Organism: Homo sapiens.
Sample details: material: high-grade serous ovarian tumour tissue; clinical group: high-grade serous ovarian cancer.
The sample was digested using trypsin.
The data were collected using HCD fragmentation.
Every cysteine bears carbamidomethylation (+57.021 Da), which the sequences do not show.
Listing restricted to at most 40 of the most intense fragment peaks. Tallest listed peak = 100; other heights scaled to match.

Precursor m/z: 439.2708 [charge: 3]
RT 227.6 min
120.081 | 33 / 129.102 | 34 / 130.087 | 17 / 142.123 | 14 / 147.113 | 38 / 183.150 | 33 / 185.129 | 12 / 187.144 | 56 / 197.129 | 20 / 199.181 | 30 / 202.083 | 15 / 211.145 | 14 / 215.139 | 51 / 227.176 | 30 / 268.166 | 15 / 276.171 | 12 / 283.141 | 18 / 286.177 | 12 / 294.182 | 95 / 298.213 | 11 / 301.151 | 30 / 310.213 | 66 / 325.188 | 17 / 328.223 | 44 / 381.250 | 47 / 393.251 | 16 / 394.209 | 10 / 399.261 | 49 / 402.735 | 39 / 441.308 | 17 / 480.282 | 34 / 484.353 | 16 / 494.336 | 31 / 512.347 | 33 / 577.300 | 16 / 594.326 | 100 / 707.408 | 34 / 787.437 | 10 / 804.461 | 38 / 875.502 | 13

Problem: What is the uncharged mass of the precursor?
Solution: 1314.791 Da, where the mass equals 3 times (m/z − 1.00728).

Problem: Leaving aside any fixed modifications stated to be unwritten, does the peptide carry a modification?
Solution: None.

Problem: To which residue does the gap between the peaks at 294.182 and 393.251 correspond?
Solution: It works out to 99.069, which fits valine (V) (residue mass 99.068).

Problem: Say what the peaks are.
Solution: 120.08 immonium F, 129.10 y1-H2O, 130.09 y1-NH3, 147.11 y1, 183.15 int(PL-CO), 185.13 int(LA), 187.14 a2, 197.13 y3(2+), 199.18 int(LL-CO), 202.08 int(NS), 211.15 int(PL), 215.14 b2, 227.18 int(LL), 276.17 y2-H2O, 283.14 int(NSV-H2O), 294.18 y2, 298.21 int(LLA), 301.15 int(NSV), 310.21 b3-H2O, 325.19 int(PLN), 328.22 b3, 393.25 y3, 399.26 int(TLLA), 402.74 y7(2+), 441.31 b4, 480.28 y4, 484.35 a5, 494.34 b5-H2O, 512.35 b5, 577.30 y5-NH3, 594.33 y5, 707.41 y6, 787.44 y7-NH3, 804.46 y7, 875.50 y8

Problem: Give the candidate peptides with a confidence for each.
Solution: LTLLAPLNSVFK
ID confidence: 99%

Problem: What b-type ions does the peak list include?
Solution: b2, b3, b4 and b5.

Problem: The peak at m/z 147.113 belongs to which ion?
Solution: The signal at m/z 147.113 is annotated y1: the last residue (K), charge 1+.

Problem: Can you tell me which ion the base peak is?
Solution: It is y5 at m/z 594.326: the last 5 residues (NSVFK), charge 1+.